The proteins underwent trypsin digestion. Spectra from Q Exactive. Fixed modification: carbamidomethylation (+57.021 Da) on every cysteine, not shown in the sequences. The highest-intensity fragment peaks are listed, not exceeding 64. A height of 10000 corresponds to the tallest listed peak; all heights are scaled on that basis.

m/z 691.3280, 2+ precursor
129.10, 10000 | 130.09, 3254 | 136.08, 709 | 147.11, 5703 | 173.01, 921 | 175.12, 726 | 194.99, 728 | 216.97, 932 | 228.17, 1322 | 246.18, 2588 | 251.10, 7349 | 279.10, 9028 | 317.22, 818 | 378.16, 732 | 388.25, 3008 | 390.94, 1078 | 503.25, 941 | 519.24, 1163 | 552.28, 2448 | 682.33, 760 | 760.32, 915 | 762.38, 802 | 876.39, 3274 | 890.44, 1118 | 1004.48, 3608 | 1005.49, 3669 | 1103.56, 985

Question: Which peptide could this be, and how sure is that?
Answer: DYVKDEEDAAVK
Posterior probability: 0.99

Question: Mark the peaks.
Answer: y1-H2O = 129.10, y1-NH3 = 130.09, Imm-Y = 136.08, y1 = 147.11, y2-H2O = 228.17, y2 = 246.18, a2 = 251.10, b2 = 279.10, y3 = 317.22, b3 = 378.16, y4 = 388.25, y10^2+ = 552.28, precursor-H2O^2+ = 682.33, y8 = 876.39, y9 = 1004.48, y9 isotope = 1005.49, y10 = 1103.56